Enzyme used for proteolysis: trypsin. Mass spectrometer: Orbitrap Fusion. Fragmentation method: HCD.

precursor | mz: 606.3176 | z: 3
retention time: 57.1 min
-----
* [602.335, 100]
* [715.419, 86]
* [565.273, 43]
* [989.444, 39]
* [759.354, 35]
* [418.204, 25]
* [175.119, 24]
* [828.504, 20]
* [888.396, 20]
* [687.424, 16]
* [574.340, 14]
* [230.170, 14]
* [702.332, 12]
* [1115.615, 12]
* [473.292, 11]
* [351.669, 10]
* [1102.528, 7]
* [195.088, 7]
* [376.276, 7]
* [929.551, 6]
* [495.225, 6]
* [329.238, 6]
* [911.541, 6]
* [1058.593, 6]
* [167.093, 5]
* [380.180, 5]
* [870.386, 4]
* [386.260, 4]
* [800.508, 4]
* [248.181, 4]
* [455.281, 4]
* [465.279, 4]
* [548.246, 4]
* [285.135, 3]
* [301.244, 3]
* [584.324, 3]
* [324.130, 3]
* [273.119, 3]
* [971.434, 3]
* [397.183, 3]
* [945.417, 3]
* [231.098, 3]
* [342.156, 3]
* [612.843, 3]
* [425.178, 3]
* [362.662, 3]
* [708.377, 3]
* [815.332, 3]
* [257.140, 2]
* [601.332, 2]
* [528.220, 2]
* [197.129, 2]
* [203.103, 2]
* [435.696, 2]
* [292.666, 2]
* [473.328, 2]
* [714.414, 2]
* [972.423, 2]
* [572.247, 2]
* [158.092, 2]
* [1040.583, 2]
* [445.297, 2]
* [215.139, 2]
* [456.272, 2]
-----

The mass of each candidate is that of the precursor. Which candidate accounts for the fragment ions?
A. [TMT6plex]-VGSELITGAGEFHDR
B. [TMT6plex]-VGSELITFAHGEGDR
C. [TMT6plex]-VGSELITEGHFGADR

Candidate C, [TMT6plex]-VGSELITEGHFGADR. Matched b and y ion counts: 12 for A, 12 for B and 20 for C.

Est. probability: 0.99
Peak assignments:
158.092: y1-17
167.093: internal GH-28
175.119: y1
195.088: internal GH
197.129: internal IT-18
203.103: internal TE-28
215.139: internal IT
230.170: intact tag
231.098: internal TE
257.140: internal HF-28
273.119: y2-17
285.135: internal HF
301.244: a1
324.130: internal EGH
329.238: b1
342.156: internal GHF
351.669: y6(2+)
380.180: y7(2+)
386.260: b2
418.204: y4
425.178: internal TEGH
435.696: y8-18(2+)
445.297: a3
455.281: b3-18
473.292: b3
495.225: y9(2+)
548.246: y5-17
565.273: y5
574.340: a4
584.324: b4-18
602.335: b4
687.424: a5
702.332: y6
715.419: b5
759.354: y7
800.508: a6
828.504: b6
870.386: y8-18
888.396: y8
911.541: b7-18
929.551: b7
971.434: y9-18
972.423: y9-17
989.444: y9
1040.583: b8-18
1058.593: b8
1102.528: y10
1115.615: b9